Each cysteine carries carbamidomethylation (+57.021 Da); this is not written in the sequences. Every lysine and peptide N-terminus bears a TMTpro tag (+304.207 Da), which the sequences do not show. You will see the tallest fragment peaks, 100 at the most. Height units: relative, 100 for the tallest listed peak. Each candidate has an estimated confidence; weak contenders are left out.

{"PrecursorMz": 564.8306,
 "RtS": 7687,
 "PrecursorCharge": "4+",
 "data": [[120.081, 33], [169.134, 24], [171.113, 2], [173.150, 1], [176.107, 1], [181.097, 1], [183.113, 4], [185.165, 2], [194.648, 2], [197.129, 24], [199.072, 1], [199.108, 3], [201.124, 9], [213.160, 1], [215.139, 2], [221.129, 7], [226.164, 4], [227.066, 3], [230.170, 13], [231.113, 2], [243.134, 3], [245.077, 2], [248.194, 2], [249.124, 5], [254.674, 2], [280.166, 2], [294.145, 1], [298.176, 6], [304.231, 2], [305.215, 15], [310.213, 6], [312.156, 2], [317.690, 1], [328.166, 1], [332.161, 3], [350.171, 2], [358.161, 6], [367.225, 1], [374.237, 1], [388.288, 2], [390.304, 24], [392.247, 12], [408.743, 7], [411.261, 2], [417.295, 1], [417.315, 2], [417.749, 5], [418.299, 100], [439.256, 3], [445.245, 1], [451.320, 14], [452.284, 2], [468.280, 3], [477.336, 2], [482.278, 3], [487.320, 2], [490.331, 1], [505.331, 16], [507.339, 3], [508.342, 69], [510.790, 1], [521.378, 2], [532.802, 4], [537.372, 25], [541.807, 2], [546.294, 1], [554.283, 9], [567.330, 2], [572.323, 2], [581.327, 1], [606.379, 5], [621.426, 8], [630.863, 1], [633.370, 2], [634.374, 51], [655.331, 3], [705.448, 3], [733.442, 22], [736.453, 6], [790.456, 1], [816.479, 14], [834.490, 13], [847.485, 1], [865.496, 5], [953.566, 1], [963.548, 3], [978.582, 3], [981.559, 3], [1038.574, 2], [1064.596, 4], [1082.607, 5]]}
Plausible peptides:
1. SLEVTFTPVIEDIGK	99%
Chemical formula: C91[13C]14H172N18[15N]4O31; Theoretical neutral mass: 2255.2910 Da; Explained intensity: 66%; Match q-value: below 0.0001; Protein match: Vascular cell adhesion protein 1 (VCAM1, P19320)
Labelled peaks: 120.081 -> imm F | 169.134 -> internal PV-CO | 171.113 -> internal IG | 181.097 -> internal TP-H2O | 183.113 -> internal VT-H2O | 185.165 -> internal VI-CO | 197.129 -> internal PV | 199.108 -> internal TP | 201.124 -> internal VT | 213.160 -> internal VI | 215.139 -> internal LE-CO | 221.129 -> internal TF-CO | 226.164 -> y1(2+) | 227.066 -> internal ED-H2O | 231.113 -> internal TF-H2O | 243.134 -> internal LE | 245.077 -> internal ED | 249.124 -> internal TF | 254.674 -> y2(2+) | 280.166 -> internal TPV-H2O | 298.176 -> internal TPV | 305.215 -> cleaved tag | 310.213 -> internal PVI | 332.161 -> internal TFT-H2O | 350.171 -> internal TFT | 358.161 -> internal IED | 392.247 -> b1 | 411.261 -> internal TPVI | 439.256 -> internal PVIE | 445.245 -> internal FTPV | 451.320 -> y1 | 477.336 -> a2 | 487.320 -> b2-H2O | 490.331 -> y2-H2O | 505.331 -> b2 | 508.342 -> y2 | 554.283 -> internal PVIED | 606.379 -> a3 | 621.426 -> y3 | 634.374 -> b3 | 705.448 -> a4 | 733.442 -> b4 | 736.453 -> y4 | 816.479 -> b5-H2O | 834.490 -> b5 | 847.485 -> y5-H2O | 865.496 -> y5 | 953.566 -> a6 | 963.548 -> b6-H2O | 978.582 -> y6 | 981.559 -> b6 | 1064.596 -> b7-H2O | 1082.607 -> b7

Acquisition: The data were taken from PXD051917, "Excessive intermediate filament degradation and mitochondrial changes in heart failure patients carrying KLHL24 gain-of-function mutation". Taxonomy: Homo sapiens. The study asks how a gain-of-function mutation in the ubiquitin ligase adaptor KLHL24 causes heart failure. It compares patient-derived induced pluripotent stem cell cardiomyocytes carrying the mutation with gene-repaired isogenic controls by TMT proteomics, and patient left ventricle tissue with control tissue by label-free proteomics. Proteolysis was carried out with trypsin. Instrument used: Orbitrap Exploris 480. Fragmentation used: HCD.